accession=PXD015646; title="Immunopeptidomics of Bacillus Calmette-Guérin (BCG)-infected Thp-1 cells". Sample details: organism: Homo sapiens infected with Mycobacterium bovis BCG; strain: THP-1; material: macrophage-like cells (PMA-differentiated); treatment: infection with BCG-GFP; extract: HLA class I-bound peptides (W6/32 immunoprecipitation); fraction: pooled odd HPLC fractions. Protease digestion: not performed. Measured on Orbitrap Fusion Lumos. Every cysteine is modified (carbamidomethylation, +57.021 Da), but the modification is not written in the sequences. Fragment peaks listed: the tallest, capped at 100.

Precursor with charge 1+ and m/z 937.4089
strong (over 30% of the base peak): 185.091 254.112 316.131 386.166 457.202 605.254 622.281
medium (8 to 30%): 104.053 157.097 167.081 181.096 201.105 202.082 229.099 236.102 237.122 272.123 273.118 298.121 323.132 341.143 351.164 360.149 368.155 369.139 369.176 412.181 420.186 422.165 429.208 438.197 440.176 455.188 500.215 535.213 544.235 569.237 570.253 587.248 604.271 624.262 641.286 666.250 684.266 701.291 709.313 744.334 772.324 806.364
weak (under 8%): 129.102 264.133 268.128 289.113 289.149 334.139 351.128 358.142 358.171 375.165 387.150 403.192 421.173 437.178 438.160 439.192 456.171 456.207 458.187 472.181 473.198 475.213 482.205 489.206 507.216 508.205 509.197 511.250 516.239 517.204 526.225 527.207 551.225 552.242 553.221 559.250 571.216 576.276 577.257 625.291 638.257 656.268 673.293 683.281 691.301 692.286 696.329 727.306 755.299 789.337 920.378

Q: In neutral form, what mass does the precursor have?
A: With 1.00728 as the proton mass, (m/z − 1.00728) × 1 = 936.402 Da.

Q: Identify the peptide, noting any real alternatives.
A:
1. MPSPSSNAF [0.99]

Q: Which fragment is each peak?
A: 237.122 y(2) +AF; 351.164 y(3) +N; 438.197 y(4) +S; 622.281 y(6) +PS; 709.313 y(7) +S; 806.364 y(8) +P; 229.099 b(2) +MP; 316.131 b(3) +S; 500.215 b(5) +PS; 587.248 b(6) +S; 701.291 b(7) +N; 772.324 b(8) +A; 420.186 y(4)-H2O; 421.173 y(4)-NH3; 507.216 y(5)-H2O; 508.205 y(5)-NH3; 604.271 y(6)-H2O; 605.254 y(6)-NH3; 691.301 y(7)-H2O; 692.286 y(7)-NH3; 789.337 y(8)-NH3; 482.205 b(5)-H2O; 569.237 b(6)-H2O; 683.281 b(7)-H2O; 684.266 b(7)-NH3; 755.299 b(8)-NH3; 201.105 a(2); 559.250 a(6); 673.293 a(7); 744.334 a(8); 920.378 prec-NH3; 254.112 int(SPS-H2O); 272.123 int(SPS); 273.118 int(SNA); 289.113 int(SSN); 360.149 int(SSNA); 369.176 int(PSPS); 386.166 int(PSSN); 456.207 int(PSPSS); 457.202 int(PSSNA); 570.253 int(PSPSSN); 104.053 Imm-M